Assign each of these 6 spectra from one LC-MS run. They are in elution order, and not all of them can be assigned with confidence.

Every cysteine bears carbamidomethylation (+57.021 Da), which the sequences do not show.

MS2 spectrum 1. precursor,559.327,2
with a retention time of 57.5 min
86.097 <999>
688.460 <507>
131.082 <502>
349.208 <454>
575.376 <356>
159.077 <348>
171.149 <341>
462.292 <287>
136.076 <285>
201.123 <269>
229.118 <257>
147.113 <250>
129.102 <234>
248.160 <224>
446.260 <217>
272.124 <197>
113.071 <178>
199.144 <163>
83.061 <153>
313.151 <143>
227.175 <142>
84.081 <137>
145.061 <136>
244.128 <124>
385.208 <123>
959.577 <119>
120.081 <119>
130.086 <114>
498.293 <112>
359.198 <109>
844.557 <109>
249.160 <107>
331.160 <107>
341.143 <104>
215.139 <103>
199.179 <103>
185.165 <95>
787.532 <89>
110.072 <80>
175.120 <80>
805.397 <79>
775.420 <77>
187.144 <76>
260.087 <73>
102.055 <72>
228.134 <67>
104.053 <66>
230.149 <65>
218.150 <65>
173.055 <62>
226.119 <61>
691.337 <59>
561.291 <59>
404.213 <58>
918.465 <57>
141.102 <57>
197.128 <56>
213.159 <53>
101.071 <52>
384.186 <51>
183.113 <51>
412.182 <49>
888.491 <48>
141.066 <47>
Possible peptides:
  ASN(+0.98)GVIIITTK (confident)
Mods: deamidation on N3
Calculated monoisotopic mass: 1116.6390 Da
Share of listed intensity explained: 61%
Measured neutral mass: 1116.639 Da
Order not shown by the fragments: A1-S2
Peak assignments:
84.081: imm. K-NH3
86.097: imm. L/I
129.102: y(1)-H2O
130.086: y(1)-NH3
131.082: a(2)
141.066: b(2)-H2O
145.061: N(+0.98)G-CO internal
147.113: y(1)
159.077: b(2)
173.055: N(+0.98)G internal
185.165: VI-CO internal
187.144: IT-CO internal
197.128: IT-H2O internal
199.179: II-CO internal
213.159: VI internal
215.139: IT internal
227.175: II internal
230.149: y(2)-H2O
248.160: y(2)
260.087: SN(+0.98)G internal
272.124: N(+0.98)GV internal
349.208: y(3)
385.208: N(+0.98)GVI internal
412.182: b(5)-H2O
462.292: y(4)
575.376: y(5)
688.460: y(6)
787.532: y(7)
844.557: y(8)
959.577: y(9)

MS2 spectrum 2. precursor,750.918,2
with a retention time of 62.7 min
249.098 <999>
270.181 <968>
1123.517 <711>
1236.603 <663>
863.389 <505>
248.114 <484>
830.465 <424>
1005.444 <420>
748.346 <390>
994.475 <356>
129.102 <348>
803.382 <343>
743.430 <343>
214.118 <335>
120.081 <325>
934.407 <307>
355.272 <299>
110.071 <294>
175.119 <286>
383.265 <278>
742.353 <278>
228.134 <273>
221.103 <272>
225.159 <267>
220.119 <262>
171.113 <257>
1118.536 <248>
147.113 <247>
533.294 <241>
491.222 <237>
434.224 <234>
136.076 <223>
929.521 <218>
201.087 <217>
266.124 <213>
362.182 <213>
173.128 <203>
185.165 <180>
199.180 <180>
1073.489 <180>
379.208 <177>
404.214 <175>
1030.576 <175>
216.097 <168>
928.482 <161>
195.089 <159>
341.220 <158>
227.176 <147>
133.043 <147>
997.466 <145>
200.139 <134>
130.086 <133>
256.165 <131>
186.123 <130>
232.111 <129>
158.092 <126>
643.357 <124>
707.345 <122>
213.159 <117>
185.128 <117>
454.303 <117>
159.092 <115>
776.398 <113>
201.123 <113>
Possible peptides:
  IGVIIAAN(+0.98)GATDDAAK (leaning)
Measured neutral mass: 1499.821 Da
Peak assignments:
129.102: y(1)-H2O
130.086: y(1)-NH3
147.113: y(1)
171.113: b(2)
200.139: y(2)-H2O
201.123: y(2)-NH3
256.165: IAA internal
270.181: b(3)
355.272: a(4)
383.265: b(4)
404.214: y(4)
748.346: y(8)
934.407: y(10)
1005.444: y(11)
1118.536: y(12)

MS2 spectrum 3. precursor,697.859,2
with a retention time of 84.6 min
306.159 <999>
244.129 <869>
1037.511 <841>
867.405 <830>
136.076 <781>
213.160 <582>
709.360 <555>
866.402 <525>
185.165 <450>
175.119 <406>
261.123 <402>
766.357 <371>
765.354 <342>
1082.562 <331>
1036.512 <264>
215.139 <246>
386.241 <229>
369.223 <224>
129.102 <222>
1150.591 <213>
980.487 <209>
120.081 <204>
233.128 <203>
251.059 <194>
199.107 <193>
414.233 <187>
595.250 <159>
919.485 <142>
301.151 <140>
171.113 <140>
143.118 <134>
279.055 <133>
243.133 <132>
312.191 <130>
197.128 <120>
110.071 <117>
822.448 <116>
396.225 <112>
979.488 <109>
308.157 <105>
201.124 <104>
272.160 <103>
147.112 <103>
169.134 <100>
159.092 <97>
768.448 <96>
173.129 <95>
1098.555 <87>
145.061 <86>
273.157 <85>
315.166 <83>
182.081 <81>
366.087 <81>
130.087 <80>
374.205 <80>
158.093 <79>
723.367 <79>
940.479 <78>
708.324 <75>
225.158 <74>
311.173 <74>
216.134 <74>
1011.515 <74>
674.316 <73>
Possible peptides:
  SGVLGITGISSDMR at M+2 (fairly confident)
Mods: none
Calculated monoisotopic mass: 1391.7079 Da
Share of listed intensity explained: 46%
Measured neutral mass: 1393.703 Da (M+2 peak)
Order not shown by the fragments: S1-G2, G8-I9, S10-D12
Peak assignments:
145.061: b(2)
158.093: y(1)-NH3
175.119: y(1)
216.134: a(3)
244.129: b(3)
272.160: GIT internal
306.159: y(2)
386.241: a(5)
396.225: b(5)-H2O
414.233: b(5)
595.250: y(5)
765.354: y(7)
766.357: y(7) isotope
866.402: y(8)
867.405: y(8) isotope
979.488: y(9)
980.487: y(9) isotope
1036.512: y(10)
1037.511: y(10) isotope

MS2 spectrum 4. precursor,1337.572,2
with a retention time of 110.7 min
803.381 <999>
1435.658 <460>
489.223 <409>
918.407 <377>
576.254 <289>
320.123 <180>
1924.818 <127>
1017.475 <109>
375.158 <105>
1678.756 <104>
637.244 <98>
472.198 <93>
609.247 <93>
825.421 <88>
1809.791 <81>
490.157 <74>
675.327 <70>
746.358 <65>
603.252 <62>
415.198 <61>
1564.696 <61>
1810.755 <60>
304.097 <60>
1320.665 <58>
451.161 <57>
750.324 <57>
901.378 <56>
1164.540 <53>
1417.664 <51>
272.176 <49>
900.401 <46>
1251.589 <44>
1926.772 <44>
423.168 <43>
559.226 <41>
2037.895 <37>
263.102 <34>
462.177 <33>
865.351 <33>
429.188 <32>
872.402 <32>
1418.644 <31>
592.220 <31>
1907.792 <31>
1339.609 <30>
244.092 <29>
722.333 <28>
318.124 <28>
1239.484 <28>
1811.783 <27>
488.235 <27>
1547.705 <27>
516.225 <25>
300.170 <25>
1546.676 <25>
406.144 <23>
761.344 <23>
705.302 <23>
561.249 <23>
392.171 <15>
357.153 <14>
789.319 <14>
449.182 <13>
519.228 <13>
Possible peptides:
  FDGMWIDMNEPSSFVN(+0.98)GAVSPGCR (confident)
Mods: deamidation on N16
Calculated monoisotopic mass: 2673.1298 Da
Share of listed intensity explained: 85%
Measured neutral mass: 2673.129 Da
Order not shown by the fragments: F1-D2, P11-S12, G22-R24
Peak assignments:
244.092: NE internal
263.102: b(2)
272.176: WI-CO internal
300.170: WI internal
304.097: DGM internal
318.124: y(2)-NH3
320.123: b(3)
392.171: y(3)
415.198: WID internal
423.168: a(4)
451.161: b(4)
472.198: y(4)-NH3
489.223: y(4)
490.157: DMNE internal
559.226: y(5)-NH3
576.254: y(5)
609.247: a(5)
637.244: b(5)
675.327: y(6)
722.333: a(6)
746.358: y(7)
750.324: b(6)
803.381: y(8)
865.351: b(7)
900.401: y(9)-H2O
901.378: y(9)-NH3
918.407: y(9)
1017.475: y(10)
1164.540: y(11)
1239.484: b(10)
1251.589: y(12)
1417.664: y(14)-H2O
1418.644: y(14)-NH3
1435.658: y(14)
1546.676: y(15)-H2O
1564.696: y(15)
1678.756: y(16)
1809.791: y(17)
1907.792: y(18)-NH3
1924.818: y(18)
2037.895: y(19)

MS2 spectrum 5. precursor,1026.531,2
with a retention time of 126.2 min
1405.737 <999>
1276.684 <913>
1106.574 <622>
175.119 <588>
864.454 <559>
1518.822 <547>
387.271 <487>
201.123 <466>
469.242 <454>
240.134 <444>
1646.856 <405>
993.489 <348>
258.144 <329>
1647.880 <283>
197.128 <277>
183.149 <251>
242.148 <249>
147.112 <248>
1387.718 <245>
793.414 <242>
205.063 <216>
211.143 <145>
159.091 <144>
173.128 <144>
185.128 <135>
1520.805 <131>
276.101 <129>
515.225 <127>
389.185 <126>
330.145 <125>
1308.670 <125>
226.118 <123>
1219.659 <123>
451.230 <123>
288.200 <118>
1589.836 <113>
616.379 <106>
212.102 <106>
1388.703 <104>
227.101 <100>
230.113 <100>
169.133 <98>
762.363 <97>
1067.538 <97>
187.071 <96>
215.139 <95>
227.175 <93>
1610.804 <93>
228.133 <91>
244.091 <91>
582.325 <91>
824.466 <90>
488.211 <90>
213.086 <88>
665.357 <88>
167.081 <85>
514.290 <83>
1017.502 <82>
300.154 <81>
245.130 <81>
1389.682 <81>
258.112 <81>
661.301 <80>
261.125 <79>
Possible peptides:
  GSLM(+15.99)GAIEGLLEAQYDVLR at M+1 (confident)
Mods: oxidation on M4
Calculated monoisotopic mass: 2050.0405 Da
Share of listed intensity explained: 69%
Measured neutral mass: 2051.047 Da (M+1 peak)
Order not shown by the fragments: G1-L3, Y15-D16
Peak assignments:
173.128: SL-CO internal
175.119: y(1)
185.128: AI internal
187.071: EG internal
201.123: SL internal
205.063: M(+15.99)G internal
227.175: LL internal
240.134: b(3)-H2O
242.148: GAI internal
258.144: b(3)
261.125: LM(+15.99) internal
276.101: M(+15.99)GA internal
288.200: y(2)
300.154: IEG internal
387.271: y(3)
389.185: LM(+15.99)GA internal
515.225: b(6)-H2O
582.325: b(7)-CH4SO
665.357: y(5)
793.414: y(6)
864.454: y(7)
993.489: y(8)
1017.502: p-NH3(2+)
1106.574: y(9)
1219.659: y(10)
1276.684: y(11)
1387.718: y(12)-H2O
1388.703: y(12)-NH3
1405.737: y(12)
1518.822: y(13)
1589.836: y(14)
1646.856: y(15)

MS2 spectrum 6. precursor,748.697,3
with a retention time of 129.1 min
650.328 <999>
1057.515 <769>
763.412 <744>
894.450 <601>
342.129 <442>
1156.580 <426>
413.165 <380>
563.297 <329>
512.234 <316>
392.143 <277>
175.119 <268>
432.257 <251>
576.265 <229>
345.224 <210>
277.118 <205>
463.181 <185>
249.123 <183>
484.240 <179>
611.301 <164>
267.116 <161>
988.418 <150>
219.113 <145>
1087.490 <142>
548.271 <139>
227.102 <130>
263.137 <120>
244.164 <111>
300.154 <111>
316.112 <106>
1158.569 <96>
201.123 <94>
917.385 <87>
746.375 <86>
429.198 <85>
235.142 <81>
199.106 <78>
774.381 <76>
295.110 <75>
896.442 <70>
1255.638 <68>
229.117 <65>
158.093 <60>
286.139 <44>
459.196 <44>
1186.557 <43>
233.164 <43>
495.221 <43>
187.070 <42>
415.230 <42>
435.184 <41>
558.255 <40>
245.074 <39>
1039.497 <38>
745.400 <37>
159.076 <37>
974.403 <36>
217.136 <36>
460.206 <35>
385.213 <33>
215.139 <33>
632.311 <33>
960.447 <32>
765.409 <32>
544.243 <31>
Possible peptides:
  FEDALPEDAVVYMLSMSGIR at M+1 (confident)
Mods: none
Calculated monoisotopic mass: 2242.0650 Da
Share of listed intensity explained: 88%
Measured neutral mass: 2243.069 Da (M+1 peak)
Order not shown by the fragments: F1-E2, P6-D8, G18-I19
Peak assignments:
158.093: y(1)-NH3
159.076: DA-CO internal
175.119: y(1)
187.070: DA internal
199.106: PE-CO internal
201.123: LS internal
227.102: PE internal
235.142: VY-CO internal
245.074: ED internal
249.123: a(2)
263.137: VY internal
267.116: YM-CO internal
277.118: b(2)
286.139: DAV internal
295.110: YM internal
300.154: DAL internal
316.112: EDA internal
342.129: PED internal
345.224: y(3)
392.143: b(3)
413.165: PEDA internal
415.230: y(4)-NH3
429.198: EDAL internal
432.257: y(4)
435.184: a(4)
463.181: b(4)
512.234: PEDAV internal
548.271: a(5)
558.255: b(5)-H2O
563.297: y(5)
576.265: b(5)
611.301: PEDAVV internal
632.311: y(6)-H2O
650.328: y(6)
745.400: y(7)-H2O
763.412: y(7)
894.450: y(8)
917.385: b(8)
988.418: b(9)
1039.497: y(9)-H2O
1057.515: y(9)
1087.490: b(10)
1156.580: y(10)
1158.569: a(11)
1186.557: b(11)

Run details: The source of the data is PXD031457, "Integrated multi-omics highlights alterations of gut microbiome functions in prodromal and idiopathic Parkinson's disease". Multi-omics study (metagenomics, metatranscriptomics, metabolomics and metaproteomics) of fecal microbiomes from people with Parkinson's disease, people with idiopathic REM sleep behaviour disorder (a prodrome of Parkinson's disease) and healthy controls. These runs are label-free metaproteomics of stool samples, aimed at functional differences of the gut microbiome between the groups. Experimental condition: organism: human gut metagenome; material: feces. Protein digestion was performed with trypsin. Instrument: Q Exactive HF.